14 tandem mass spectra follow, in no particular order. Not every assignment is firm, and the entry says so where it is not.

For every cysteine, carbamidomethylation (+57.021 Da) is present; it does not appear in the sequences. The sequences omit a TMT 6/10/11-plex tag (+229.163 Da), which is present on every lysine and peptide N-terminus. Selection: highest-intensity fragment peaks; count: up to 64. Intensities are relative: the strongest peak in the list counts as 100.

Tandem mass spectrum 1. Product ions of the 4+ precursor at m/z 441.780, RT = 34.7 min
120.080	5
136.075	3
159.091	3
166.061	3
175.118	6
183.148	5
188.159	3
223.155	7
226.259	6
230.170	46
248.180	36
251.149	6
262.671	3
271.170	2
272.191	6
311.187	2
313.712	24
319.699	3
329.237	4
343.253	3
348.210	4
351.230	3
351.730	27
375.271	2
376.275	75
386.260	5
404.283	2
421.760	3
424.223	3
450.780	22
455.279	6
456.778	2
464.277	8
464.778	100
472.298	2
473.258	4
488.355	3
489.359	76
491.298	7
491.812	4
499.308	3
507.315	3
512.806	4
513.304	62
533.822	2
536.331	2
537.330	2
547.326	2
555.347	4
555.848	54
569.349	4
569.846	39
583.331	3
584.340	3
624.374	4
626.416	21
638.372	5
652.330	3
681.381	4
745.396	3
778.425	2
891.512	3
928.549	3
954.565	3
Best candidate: VAELVHFLHLK (0.20); else VAELVHFLLHK (0.05); else something else (0.75)
The order of two neighbouring residues is in doubt.
Labelled peaks (top candidate): immonium F (120.080) | internal LH-CO (223.155) | tag ion (230.170) | internal LH (251.149) | y3++ (313.712) | b1+ (329.237) | y1+ (376.275) | y2+ (489.359) | b7++ (513.304) | b8++ (569.846) | y3+ (626.416) | b9++ (638.372)

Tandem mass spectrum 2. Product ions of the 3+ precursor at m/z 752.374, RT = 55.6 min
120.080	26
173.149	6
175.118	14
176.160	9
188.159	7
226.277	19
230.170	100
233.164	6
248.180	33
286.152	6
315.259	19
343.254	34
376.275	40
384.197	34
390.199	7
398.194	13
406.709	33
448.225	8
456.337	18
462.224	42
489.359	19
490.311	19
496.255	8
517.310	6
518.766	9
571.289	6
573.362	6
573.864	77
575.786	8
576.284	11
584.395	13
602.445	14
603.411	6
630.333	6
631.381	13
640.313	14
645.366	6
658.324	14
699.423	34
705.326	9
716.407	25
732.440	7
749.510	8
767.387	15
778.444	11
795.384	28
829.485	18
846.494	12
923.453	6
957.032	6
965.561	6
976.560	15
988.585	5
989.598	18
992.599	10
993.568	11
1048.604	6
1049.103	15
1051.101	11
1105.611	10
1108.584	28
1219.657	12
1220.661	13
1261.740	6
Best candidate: CWEDDDNDNLFLIK (0.90)
Labelled peaks: immonium F (120.080) | tag ion (230.170) | y1+ (376.275) | b1+ (390.199) | y2+ (489.359) | b2+ (576.284) | y3+ (602.445) | b3+ (705.326) | y4+ (749.510) | y11-NH3++ (767.387)

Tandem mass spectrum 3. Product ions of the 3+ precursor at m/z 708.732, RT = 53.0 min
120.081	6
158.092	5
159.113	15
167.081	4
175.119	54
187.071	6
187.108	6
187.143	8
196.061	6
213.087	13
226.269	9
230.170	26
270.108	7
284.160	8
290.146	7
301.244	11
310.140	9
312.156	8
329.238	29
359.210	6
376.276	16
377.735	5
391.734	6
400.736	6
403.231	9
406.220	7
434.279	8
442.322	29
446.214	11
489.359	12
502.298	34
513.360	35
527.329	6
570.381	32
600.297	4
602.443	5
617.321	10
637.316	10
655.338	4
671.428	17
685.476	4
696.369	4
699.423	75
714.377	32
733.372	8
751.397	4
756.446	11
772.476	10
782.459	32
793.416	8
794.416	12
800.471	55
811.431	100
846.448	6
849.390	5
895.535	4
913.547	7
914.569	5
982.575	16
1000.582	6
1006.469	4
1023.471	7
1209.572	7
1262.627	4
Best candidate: EICTIQSSGGIM[+15.9949]LLK (0.85); else something else (0.15)
Labelled peaks: tag ion (230.170) | b1+ (359.210) | y1+ (376.276) | y2+ (489.359) | y3+ (602.443) | y4-CH4SO+ (685.476) | b4+ (733.372) | b5+ (846.448) | b10+ (1262.627)

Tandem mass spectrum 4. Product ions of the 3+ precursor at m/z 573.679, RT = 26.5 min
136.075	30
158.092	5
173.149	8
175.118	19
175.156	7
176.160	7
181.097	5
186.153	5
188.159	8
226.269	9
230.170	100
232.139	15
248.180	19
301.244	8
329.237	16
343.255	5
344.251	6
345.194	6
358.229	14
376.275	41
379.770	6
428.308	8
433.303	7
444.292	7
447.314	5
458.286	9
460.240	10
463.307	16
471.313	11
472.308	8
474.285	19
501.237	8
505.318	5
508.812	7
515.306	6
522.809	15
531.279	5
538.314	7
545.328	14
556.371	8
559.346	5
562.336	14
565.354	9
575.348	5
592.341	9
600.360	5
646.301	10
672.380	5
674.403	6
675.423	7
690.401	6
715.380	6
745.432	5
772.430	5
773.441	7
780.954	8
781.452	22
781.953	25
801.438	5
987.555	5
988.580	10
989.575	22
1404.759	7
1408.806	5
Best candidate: KQAEEIGEK (0.90)
Labelled peaks: tag ion (230.170) | y1+ (376.275) | b4++ (458.286) | y2+ (505.318) | b5++ (522.809) | y3+ (562.336) | b8++ (672.380) | y4+ (675.423)

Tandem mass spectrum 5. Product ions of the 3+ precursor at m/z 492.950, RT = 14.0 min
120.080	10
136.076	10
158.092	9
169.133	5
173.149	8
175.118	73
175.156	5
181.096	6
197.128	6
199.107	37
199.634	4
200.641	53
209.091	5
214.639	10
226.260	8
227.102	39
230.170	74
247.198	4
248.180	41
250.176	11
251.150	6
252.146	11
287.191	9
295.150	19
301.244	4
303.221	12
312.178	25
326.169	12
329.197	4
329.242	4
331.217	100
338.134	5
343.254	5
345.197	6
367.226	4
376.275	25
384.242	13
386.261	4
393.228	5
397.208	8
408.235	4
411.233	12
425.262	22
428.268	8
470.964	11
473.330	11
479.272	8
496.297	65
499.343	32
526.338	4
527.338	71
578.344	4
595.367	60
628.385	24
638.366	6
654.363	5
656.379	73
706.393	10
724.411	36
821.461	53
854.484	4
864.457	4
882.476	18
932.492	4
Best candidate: TPVEPEVAIHR (0.99)
Labelled peaks: y1-NH3+ (158.092) | internal PV-CO (169.133) | y1+ (175.118) | internal PV (197.128) | internal EP-CO (199.107) | internal EP-H2O (209.091) | internal EP (227.102) | tag ion (230.170) | internal IH (251.150) | y2-NH3+ (295.150) | a1+ (303.221) | y2+ (312.178) | internal PVE (326.169) | b1+ (331.217) | internal PEVA (397.208) | y3-NH3+ (408.235) | y7++ (411.233) | y3+ (425.262) | b2+ (428.268) | y4-NH3+ (479.272) | y4+ (496.297) | a3+ (499.343) | b3+ (527.338) | y5-NH3+ (578.344) | y5+ (595.367) | a4+ (628.385) | b4-H2O+ (638.366) | b4+ (656.379) | y6-H2O+ (706.393) | y6+ (724.411) | y7+ (821.461) | a6+ (854.484) | b6-H2O+ (864.457) | b6+ (882.476) | y8-H2O+ (932.492)

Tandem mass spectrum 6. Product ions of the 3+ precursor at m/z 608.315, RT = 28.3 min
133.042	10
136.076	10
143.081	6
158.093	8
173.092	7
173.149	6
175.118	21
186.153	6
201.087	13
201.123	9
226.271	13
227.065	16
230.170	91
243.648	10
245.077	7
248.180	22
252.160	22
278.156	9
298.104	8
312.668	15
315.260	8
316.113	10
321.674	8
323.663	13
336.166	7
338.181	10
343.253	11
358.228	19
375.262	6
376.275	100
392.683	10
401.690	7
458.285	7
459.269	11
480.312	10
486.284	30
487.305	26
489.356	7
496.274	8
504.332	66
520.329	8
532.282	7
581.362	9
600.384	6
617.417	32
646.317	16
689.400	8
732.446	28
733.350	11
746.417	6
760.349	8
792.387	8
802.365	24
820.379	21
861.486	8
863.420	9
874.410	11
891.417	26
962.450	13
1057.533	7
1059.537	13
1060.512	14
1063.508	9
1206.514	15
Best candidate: QQCSSAAEDLQK (0.99)
Labelled peaks: immonium C(cam) (133.042) | internal AA (143.081) | internal AE-CO (173.092) | internal AE (201.087) | internal ED-H2O (227.065) | tag ion (230.170) | internal ED (245.077) | internal AED-H2O (298.104) | internal AED (316.113) | b1+ (358.228) | y1+ (376.275) | b2+ (486.284) | y2-NH3+ (487.305) | y2+ (504.332) | y3-NH3+ (600.384) | y3+ (617.417) | b3+ (646.317) | y4+ (732.446) | b4+ (733.350) | a5+ (792.387) | b5-H2O+ (802.365) | b5+ (820.379) | y5+ (861.486) | a6+ (863.420) | b6+ (891.417) | b7+ (962.450) | b9+ (1206.514)

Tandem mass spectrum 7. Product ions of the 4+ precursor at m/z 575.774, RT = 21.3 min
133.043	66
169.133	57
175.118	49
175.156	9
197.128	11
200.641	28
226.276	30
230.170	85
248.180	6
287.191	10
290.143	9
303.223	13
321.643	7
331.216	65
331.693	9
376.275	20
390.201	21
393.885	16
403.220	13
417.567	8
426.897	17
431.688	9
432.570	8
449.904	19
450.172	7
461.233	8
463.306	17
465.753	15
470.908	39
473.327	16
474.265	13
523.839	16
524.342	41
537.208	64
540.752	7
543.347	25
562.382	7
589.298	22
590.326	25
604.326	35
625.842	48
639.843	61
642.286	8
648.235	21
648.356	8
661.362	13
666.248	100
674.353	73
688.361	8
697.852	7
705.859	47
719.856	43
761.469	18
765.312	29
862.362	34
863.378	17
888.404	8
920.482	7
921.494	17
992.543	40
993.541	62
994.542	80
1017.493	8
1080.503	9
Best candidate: TPPHERPYACPVESCDR (0.99)
Labelled peaks: immonium C(cam) (133.043) | y1+ (175.118) | tag ion (230.170) | y2+ (290.143) | a1+ (303.223) | b1+ (331.216) | b4++ (331.693) | b8+++ (403.220) | b9+++ (426.897) | y7++ (431.688) | y3+ (450.172) | b6-NH3++ (465.753) | b6++ (474.265) | y4+ (537.208) | b8++ (604.326) | b9++ (639.843) | y5-H2O+ (648.235) | y5+ (666.248) | b10++ (719.856) | y6+ (765.312) | y7+ (862.362)

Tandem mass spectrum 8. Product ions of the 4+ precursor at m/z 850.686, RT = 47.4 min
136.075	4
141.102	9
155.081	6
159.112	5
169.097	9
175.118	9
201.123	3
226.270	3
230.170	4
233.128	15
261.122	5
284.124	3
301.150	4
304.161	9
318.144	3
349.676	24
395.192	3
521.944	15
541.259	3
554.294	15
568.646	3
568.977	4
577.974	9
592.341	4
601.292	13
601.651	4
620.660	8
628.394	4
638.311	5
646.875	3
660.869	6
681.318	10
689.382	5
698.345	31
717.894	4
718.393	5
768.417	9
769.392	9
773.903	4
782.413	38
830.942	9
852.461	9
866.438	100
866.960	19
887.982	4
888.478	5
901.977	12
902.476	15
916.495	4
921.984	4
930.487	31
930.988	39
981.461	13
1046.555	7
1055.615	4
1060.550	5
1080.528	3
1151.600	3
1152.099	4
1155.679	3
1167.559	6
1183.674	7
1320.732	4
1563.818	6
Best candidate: RLEWLQQHGGEPAAGPYLSVDPAPPAEER (0.99)
Labelled peaks: immonium Y (136.075) | internal PA-CO (141.102) | internal GP (155.081) | internal PA (169.097) | y1+ (175.118) | internal LS (201.123) | tag ion (230.170) | internal PY-CO (233.128) | internal PY (261.122) | internal GEP (284.124) | y5++ (301.150) | y2+ (304.161) | internal GPY (318.144) | y6++ (349.676) | internal PPAE (395.192) | b11+++ (521.944) | b12+++ (554.294) | b13+++ (577.974) | b7++ (592.341) | y5+ (601.292) | b14+++ (601.651) | b15+++ (620.660) | b3+ (628.394) | b8++ (660.869) | y6-NH3+ (681.318) | b9++ (689.382) | y6+ (698.345) | b10++ (717.894) | b10++ isotope (718.393) | b11-NH3++ (773.903) | b11++ (782.413) | b12++ (830.942) | y8+ (866.438) | b14++ (901.977) | b14++ isotope (902.476) | b15++ (930.487) | b15++ isotope (930.988) | y9+ (981.461) | b6+ (1055.615) | b17++ (1060.550) | y10+ (1080.528) | b19-H2O++ (1151.600) | b19-NH3++ (1152.099) | a7+ (1155.679) | y11+ (1167.559) | b7+ (1183.674) | b8+ (1320.732) | b11+ (1563.818)

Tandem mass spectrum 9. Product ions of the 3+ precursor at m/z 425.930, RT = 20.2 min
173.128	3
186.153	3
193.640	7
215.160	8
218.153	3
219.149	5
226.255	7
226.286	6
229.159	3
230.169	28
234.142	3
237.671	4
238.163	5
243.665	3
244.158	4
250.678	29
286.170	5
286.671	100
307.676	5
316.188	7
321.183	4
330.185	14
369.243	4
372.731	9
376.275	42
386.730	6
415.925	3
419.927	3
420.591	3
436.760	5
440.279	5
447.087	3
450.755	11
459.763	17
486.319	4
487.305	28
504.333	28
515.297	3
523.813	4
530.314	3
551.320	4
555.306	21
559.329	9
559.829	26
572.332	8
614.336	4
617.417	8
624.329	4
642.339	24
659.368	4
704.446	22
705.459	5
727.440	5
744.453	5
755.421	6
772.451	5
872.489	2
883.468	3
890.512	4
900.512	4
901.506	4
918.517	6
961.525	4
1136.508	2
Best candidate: RADSLQK (0.99)
Labelled peaks: b1++ (193.640) | b2++ (229.159) | tag ion (230.169) | y2-NH3++ (244.158) | b3++ (286.671) | b4-H2O++ (321.183) | b4++ (330.185) | y1+ (376.275) | b5++ (386.730) | precursor-H2O+++ (419.927) | y6-H2O++ (436.760) | b2-NH3+ (440.279) | b6++ (450.755) | y2-H2O+ (486.319) | y2-NH3+ (487.305) | y2+ (504.333) | b3-NH3+ (555.306) | b3+ (572.332) | y3+ (617.417) | b4-NH3+ (642.339) | b4+ (659.368) | y4+ (704.446) | a5+ (744.453) | b5-NH3+ (755.421) | b5+ (772.451) | y6-H2O+ (872.489) | b6-NH3+ (883.468) | y6+ (890.512) | b6+ (900.512)

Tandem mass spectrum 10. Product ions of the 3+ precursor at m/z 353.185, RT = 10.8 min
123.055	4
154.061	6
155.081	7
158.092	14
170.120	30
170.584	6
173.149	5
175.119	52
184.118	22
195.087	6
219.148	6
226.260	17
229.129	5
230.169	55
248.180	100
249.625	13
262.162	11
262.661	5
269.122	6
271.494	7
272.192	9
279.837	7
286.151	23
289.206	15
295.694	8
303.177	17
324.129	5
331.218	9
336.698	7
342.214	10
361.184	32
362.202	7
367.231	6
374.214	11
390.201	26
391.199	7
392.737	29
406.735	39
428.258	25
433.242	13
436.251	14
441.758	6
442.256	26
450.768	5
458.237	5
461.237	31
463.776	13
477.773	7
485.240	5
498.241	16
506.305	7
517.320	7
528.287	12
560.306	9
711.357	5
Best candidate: CAVHGER (0.95)
Labelled peaks: y1-NH3+ (158.092) | y1+ (175.119) | tag ion (230.169) | y4++ (249.625) | y2-H2O+ (286.151) | internal HGE (324.129) | y3+ (361.184) | a1+ (362.202) | b1+ (390.201) | a2+ (433.242) | b2+ (461.237) | y4+ (498.241) | b3+ (560.306)

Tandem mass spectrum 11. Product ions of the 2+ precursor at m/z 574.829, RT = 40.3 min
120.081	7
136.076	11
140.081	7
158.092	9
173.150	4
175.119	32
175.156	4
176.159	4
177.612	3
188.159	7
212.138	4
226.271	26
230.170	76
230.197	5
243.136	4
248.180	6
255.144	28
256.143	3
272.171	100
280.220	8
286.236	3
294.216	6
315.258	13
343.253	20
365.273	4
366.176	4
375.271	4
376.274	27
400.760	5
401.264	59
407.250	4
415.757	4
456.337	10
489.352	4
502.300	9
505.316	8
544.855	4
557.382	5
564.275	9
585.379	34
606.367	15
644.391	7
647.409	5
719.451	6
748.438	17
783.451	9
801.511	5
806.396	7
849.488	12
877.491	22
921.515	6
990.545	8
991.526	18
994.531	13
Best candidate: LLEYEPR (0.99)
Labelled peaks: immonium Y (136.076) | y1-NH3+ (158.092) | y1+ (175.119) | tag ion (230.170) | y2-NH3+ (255.144) | y2+ (272.171) | a1+ (315.258) | b1+ (343.253) | b2+ (456.337) | a3+ (557.382) | y4+ (564.275) | b3+ (585.379) | b4+ (748.438) | y6+ (806.396) | a5+ (849.488) | b5+ (877.491)

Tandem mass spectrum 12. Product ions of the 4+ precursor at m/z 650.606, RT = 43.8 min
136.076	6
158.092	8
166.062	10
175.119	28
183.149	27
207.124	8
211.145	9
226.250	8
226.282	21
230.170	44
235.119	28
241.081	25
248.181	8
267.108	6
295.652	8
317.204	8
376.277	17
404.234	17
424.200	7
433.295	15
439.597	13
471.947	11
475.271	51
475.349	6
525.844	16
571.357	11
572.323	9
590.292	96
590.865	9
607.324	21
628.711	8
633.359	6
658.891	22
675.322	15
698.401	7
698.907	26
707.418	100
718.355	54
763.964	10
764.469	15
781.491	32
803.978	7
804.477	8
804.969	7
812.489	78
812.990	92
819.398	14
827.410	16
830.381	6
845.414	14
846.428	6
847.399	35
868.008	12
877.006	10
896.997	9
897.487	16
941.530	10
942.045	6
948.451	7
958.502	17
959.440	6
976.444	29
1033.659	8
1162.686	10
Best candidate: SSADQEEPLPHELRPLPVLSR (0.99)
Labelled peaks: y1-NH3+ (158.092) | y1+ (175.119) | internal PL-CO (183.149) | internal PH-CO (207.124) | internal PL (211.145) | tag ion (230.170) | internal PH (235.119) | internal HE (267.108) | b1+ (317.204) | b2+ (404.234) | y11+++ (439.597) | y12+++ (471.947) | b3+ (475.271) | y9++ (525.844) | y5+ (571.357) | b4+ (590.292) | y11++ (658.891) | y12-NH3++ (698.907) | y12++ (707.418) | b5+ (718.355) | y13++ (763.964) | y7-NH3+ (764.469) | y7+ (781.491) | y14-NH3++ (803.978) | y14-NH3++ isotope (804.477) | y14++ (812.489) | y14++ isotope (812.990) | b6-NH3+ (830.381) | b6+ (847.399) | y15-H2O++ (868.008) | y15++ (877.006) | y16++ (941.530) | a7+ (948.451) | b15++ (958.502) | b7+ (976.444) | y9-NH3+ (1033.659) | y10-NH3+ (1162.686)

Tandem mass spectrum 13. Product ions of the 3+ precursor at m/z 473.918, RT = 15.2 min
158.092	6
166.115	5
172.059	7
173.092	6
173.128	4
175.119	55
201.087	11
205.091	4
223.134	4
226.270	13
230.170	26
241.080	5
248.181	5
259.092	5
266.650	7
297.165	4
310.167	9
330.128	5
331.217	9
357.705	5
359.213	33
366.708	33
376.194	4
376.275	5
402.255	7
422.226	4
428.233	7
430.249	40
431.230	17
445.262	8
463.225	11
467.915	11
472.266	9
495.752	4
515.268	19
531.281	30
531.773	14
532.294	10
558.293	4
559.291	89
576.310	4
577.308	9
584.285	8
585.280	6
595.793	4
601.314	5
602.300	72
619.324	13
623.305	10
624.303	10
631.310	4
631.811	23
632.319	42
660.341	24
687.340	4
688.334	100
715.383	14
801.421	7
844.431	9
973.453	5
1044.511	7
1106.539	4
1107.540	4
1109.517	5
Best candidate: EAEEISSNRR (0.99)
Labelled peaks: y1-NH3+ (158.092) | y2++ (166.115) | internal AE-CO (173.092) | y1+ (175.119) | internal AE (201.087) | y3++ (223.134) | tag ion (230.170) | internal EE-H2O (241.080) | internal EE (259.092) | y4++ (266.650) | y5++ (310.167) | internal AEE (330.128) | y2+ (331.217) | y6-H2O++ (357.705) | b1+ (359.213) | y6++ (366.708) | a2+ (402.255) | y7-H2O++ (422.226) | y3-NH3+ (428.233) | b2+ (430.249) | y7++ (431.230) | y3+ (445.262) | precursor-H2O+++ (467.915) | y8++ (495.752) | y4-NH3+ (515.268) | y4+ (532.294) | b3+ (559.291) | y5-H2O+ (601.314) | y5-NH3+ (602.300) | y5+ (619.324) | a4+ (660.341) | b4+ (688.334) | y6-NH3+ (715.383) | b5+ (801.421) | y7-NH3+ (844.431) | y9-NH3+ (1044.511)

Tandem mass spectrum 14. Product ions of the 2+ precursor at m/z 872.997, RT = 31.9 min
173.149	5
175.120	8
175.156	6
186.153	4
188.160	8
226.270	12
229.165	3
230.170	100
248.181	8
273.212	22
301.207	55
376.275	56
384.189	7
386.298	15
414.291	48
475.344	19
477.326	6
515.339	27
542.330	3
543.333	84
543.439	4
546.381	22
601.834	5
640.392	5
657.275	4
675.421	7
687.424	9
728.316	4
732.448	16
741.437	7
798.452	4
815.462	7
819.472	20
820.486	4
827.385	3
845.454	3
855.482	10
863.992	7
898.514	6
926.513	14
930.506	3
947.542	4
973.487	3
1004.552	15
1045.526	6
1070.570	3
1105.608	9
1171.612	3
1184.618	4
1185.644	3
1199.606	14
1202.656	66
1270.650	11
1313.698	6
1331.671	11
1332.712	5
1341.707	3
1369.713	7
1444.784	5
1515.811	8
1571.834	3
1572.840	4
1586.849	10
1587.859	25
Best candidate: ALEPTGQSGEAVK (0.99)
Labelled peaks: tag ion (230.170) | a1+ (273.212) | b1+ (301.207) | y1+ (376.275) | internal PTGQ (384.189) | a2+ (386.298) | b2+ (414.291) | y2+ (475.344) | a3+ (515.339) | b3+ (543.333) | y3+ (546.381) | y10++ (601.834) | b4+ (640.392) | y4+ (675.421) | y5+ (732.448) | b5+ (741.437) | b6+ (798.452) | y6+ (819.472) | precursor-H2O++ (863.992) | a7+ (898.514) | b7+ (926.513) | y7-NH3+ (930.506) | y7+ (947.542) | y8+ (1004.552) | b9+ (1070.570) | y9+ (1105.608) | a10+ (1171.612) | y10-NH3+ (1185.644) | b10+ (1199.606) | y10+ (1202.656) | b11+ (1270.650) | y11-H2O+ (1313.698) | b12+ (1369.713) | y12+ (1444.784)

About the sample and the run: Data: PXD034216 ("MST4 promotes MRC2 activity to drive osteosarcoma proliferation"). Sample source (organism): Homo sapiens. Sample conditions: strain: SaOS-2; material: osteosarcoma cells; tmt mix: MST4 overexpression and empty vector control, three replicates each. Proteins were subjected to digestion with trypsin. Fragmentation: HCD; instrument: Orbitrap Fusion.